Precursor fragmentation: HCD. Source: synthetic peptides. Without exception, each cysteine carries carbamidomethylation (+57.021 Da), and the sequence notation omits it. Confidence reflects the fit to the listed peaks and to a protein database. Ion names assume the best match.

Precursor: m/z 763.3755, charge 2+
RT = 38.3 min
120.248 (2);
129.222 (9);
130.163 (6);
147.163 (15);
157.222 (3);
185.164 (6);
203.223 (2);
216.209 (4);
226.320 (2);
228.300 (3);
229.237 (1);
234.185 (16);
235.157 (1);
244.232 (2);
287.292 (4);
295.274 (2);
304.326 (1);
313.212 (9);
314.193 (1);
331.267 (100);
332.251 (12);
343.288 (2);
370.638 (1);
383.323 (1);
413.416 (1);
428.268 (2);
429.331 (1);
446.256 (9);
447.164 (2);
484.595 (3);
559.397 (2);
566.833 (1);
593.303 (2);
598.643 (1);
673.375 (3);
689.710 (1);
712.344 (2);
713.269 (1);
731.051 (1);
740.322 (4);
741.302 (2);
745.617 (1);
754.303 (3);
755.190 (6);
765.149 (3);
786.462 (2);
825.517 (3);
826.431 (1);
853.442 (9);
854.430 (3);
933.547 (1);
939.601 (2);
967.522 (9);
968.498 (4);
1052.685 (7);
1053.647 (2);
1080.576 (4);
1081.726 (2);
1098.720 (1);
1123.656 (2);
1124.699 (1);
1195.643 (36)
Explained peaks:
740.322: b5
Peptide: FRECFLNLDPSK [0.60]